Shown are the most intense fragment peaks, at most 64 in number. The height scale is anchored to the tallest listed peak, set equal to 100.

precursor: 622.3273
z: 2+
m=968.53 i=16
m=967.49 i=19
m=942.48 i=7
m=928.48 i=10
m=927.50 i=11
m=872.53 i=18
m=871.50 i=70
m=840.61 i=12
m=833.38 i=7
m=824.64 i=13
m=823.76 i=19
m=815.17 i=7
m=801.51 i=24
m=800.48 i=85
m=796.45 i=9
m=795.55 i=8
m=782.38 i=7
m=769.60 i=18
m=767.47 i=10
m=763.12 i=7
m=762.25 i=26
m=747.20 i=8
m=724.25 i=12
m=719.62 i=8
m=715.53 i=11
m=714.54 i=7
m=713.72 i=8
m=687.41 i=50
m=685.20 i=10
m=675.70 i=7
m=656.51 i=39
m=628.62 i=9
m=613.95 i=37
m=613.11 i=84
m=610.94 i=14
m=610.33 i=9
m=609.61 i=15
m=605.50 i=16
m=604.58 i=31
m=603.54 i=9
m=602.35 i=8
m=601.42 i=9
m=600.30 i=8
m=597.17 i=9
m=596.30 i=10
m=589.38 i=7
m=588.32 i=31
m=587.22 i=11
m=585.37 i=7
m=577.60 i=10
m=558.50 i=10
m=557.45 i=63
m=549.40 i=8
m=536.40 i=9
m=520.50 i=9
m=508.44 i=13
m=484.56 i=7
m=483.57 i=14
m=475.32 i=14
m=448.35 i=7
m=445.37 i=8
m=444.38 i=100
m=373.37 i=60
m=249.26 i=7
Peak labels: 373.37 = y3+ +PTR; 444.38 = y4+ +A; 557.45 = y5+ +L; 656.51 = y6+ +V; 769.60 = y7+ +L; 840.61 = y8+ +A; 475.32 = b4+; 588.32 = b5+ +L; 687.41 = b6+ +V; 800.48 = b7+ +L; 871.50 = b8+ +A; 782.38 = b7-H2O+; 613.11 = precursor-H2O++; 445.37 = y4+ M+1; 558.50 = y5+ M+1; 589.38 = b5+ M+1; 801.51 = b7+ M+1; 872.53 = b8+ M+1
Best match: DC(+57.02)QALVLAPTR
Chance of being right: 0.99
Mods: carbamidomethylation on C2 | Calculated mass: 1242.6391 Da | Precursor error: +0.8 ppm | Matched intensity: 57%

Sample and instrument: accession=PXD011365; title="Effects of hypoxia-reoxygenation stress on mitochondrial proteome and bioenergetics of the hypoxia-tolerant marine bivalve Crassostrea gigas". The sample analysed here came from Magallana gigas. Enzyme used for proteolysis: trypsin. Fragment masses are of low resolution, good to about 0.5 m/z.